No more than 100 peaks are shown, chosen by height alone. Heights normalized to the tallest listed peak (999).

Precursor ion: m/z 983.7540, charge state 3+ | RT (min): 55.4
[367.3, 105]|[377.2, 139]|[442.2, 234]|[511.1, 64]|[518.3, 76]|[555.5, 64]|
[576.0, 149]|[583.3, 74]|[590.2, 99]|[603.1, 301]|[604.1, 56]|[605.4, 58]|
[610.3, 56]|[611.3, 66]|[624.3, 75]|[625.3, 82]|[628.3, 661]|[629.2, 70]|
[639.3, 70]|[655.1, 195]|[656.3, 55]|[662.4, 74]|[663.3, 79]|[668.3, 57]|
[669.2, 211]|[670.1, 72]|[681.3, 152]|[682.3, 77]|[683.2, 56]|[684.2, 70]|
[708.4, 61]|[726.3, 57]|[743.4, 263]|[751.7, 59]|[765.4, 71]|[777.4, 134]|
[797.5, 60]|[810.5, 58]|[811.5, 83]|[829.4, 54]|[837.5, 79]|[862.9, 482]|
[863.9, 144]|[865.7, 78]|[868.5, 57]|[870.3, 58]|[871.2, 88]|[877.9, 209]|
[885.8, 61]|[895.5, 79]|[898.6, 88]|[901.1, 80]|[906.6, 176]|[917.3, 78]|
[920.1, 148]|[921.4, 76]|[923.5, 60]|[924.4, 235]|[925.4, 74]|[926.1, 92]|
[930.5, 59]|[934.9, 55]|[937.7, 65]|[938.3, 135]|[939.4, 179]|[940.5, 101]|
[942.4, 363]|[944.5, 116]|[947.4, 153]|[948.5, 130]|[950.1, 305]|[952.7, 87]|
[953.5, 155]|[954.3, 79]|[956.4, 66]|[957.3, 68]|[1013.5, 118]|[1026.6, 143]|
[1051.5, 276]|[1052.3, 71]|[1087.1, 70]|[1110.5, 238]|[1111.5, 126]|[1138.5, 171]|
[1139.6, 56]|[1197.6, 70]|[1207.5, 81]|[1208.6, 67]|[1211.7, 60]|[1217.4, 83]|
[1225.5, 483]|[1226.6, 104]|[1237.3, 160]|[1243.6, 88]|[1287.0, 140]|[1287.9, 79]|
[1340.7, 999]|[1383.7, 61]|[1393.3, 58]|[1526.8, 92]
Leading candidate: C[Carbamidomethyl]PM[Oxidation]IPC[Carbamidomethyl]YISSPDEC[Carbamidomethyl]LWM[Oxidation]DWVTEK - 99%
PTMs: carbamidomethylation on C1, oxidation on M3, carbamidomethylation on C6, carbamidomethylation on C14 and oxidation on M17; Molecular formula: C128H189N29O41S5; Precursor mass error: +6.9 ppm; Cleavages seen: 12 of 22; Order not shown by the fragments: C1-I4, P5-Y7, P11-E13, C14-L15, T21-K23
Annotated peaks: {"377.2": "y3", "518.3": "b4", "662.4": "y5", "777.4": "y6", "862.9": "y13++", "906.6": "y14++", "924.4": "y7", "925.4": "y7 iso1", "938.3": "b7", "950.1": "y15++", "1013.5": "b16++", "1051.5": "b8", "1052.3": "b8 iso1", "1087.1": "b17++", "1110.5": "y8", "1111.5": "y8 iso1", "1138.5": "b9", "1139.6": "b9 iso1", "1207.5": "b10-H2O", "1208.6": "b10-H2O iso1", "1225.5": "b10", "1226.6": "b10 iso1", "1237.3": "b19++", "1287.0": "b20++", "1383.7": "y10"}

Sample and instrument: The sample material stems from Homo sapiens. Sample details: strain: endometrial stromal cells from menstrual blood; material: conditioned medium (secretome); treatment: sublethal H2O2 oxidative stress (senescent); time: 7 days after oxidative stress; medium: serum-free DMEM/F12, 16 h conditioning. Cleavage enzyme: trypsin. Acquisition was done on LTQ Orbitrap Velos. Fragments were measured at unit resolution, so match them within 0.5 m/z.